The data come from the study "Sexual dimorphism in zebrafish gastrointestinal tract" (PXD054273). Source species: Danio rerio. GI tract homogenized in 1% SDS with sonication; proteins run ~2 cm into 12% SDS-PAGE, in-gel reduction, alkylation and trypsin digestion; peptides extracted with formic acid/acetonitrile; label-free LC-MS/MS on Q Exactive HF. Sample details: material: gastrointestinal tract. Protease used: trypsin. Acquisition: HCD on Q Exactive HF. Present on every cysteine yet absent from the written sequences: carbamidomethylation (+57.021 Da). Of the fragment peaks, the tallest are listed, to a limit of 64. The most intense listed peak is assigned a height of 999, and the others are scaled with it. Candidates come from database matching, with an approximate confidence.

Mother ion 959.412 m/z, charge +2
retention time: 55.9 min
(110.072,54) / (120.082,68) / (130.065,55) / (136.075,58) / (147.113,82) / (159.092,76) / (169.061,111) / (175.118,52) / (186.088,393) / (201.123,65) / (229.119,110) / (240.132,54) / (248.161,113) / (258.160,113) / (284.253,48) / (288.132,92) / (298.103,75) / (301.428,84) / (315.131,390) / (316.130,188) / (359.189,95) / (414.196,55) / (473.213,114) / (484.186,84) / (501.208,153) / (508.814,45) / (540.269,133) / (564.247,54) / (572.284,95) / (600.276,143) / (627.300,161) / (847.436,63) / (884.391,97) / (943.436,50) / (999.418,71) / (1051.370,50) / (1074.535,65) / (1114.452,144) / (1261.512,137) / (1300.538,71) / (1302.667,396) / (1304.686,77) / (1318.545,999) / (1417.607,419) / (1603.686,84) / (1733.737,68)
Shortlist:
* GQEWVGFDDQESYETK: 99%
PTMs: none
Chemical formula: C84H116N20O32
Monoisotopic mass: 1916.8065 Da
Explained intensity: 75%
Neutral mass: 1916.809 Da
Residues whose order the peaks leave open: G1-Q2, Q10-E11, Y13-E14
Fragment assignments: 120.082 = imm(F); 136.075 = imm(Y); 147.113 = y1; 159.092 = imm(W); 169.061 = b2-NH3; 186.088 = b2; 248.161 = y2; 288.132 = EW-CO internal; 298.103 = b3-NH3; 315.131 = b3; 316.130 = EW internal; 359.189 = y3-H2O; 473.213 = a4; 484.186 = b4-NH3; 501.208 = b4; 540.269 = y4; 572.284 = a5; 600.276 = b5; 627.300 = y5; 884.391 = y7; 999.418 = y8; 1114.452 = y9; 1261.512 = y10; 1300.538 = y11-H2O; 1318.545 = y11; 1417.607 = y12; 1603.686 = y13